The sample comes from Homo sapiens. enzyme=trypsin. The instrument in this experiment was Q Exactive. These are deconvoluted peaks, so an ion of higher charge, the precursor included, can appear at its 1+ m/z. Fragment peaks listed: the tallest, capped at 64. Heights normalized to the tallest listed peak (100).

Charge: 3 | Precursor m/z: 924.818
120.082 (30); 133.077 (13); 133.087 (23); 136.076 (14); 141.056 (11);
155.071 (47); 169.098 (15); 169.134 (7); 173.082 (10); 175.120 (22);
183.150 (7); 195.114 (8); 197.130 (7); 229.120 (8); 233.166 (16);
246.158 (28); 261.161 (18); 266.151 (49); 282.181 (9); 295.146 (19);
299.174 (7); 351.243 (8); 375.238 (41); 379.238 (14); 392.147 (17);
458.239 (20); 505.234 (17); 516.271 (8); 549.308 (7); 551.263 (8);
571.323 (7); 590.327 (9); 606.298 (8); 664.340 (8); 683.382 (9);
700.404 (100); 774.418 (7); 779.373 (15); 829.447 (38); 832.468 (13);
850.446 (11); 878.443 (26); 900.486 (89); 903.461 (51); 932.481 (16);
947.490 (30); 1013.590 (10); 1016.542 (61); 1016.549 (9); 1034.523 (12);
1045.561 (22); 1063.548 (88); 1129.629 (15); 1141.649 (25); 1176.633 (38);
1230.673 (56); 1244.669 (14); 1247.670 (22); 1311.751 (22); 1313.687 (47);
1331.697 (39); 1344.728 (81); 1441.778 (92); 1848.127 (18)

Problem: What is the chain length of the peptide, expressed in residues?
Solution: 26 residues.

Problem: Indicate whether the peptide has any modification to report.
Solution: No, there is none to report.

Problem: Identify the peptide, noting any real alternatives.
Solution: LPSPPGPQELLDSPPALYAEPLDSLR
Certainty: 0.99
Other candidates: -

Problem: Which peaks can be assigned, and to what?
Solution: 700.404 y6, 1441.778 y13, 900.486 y8, 1063.548 y9, 1344.728 y12, 1016.542 b10, 903.461 b9, 266.151 internal-PPA, 1313.687 b13-H2O, 375.238 y3, 1331.697 b13, 1176.633 y10, 829.447 y7, 175.120 y1, 1247.670 y11, 1129.629 b11, 169.098 internal-PA, 136.076 Y immonium, 1244.669 b12, 379.238 internal-PPAL, 282.181 internal-PAL, 683.382 y6-NH3, 229.120 internal-LD, 195.114 internal-PP, 774.418 b8, 549.308 b6, 183.150 a2

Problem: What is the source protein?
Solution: Docking protein 1 (DOK1, Q99704), residues 279 to 304.

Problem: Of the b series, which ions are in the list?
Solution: b6, b8, b9, b10, b11, b12 and b13.